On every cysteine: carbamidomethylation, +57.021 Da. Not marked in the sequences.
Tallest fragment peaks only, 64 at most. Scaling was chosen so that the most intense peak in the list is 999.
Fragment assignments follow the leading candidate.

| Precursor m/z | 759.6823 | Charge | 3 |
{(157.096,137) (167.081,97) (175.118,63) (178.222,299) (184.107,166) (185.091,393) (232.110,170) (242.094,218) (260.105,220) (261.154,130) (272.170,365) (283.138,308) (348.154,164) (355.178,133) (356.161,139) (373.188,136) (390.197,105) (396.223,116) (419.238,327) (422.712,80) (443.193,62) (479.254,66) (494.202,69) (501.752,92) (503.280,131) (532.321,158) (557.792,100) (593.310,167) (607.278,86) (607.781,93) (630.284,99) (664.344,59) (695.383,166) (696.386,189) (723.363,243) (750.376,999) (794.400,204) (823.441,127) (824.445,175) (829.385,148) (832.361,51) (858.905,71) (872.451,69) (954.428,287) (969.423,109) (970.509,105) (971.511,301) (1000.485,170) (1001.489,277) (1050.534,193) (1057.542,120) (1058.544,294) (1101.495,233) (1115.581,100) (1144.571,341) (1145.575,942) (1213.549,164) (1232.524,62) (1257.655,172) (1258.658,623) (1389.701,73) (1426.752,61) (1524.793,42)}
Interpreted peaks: 261.154: y3 +GGK; 390.197: y4 +E; 503.280: y5 +L; 723.363: y7 +GY; 794.400: y8 +A; 954.428: y9 +C; 1101.495: y10 +F; 185.091: b2 +(+26)-SA; 348.154: b3 +Y; 630.284: b6 +PGQ; 167.081: b2-18; 157.096: a2
Putative IDs:
* (+26)-SAYPGQITSNMFCAGYLEGGK (prob. 90%)
Theoretical neutral mass: 2276.0242 Da
Intensity explained: 18%
Bonds covered: 10 of 20
Organism: Bos taurus
Precursor neutral mass: 2276.025 Da

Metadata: The sample comes from Mycolicibacterium smegmatis. Conditions of this sample: material: cells; genotype: CarD-FLAG; treatment: anhydrotetracycline induction; dose: 1 ng/mL anhydrotetracycline; time: stationary phase (24 h); medium: Middlebrook 7H9 with 0.2% glycerol and 0.05% Tween 80; extract: anti-FLAG immunoprecipitation eluate. The protein sample was treated with trypsin for digestion. MS2 spectra: HCD, acquired on Orbitrap Fusion Lumos.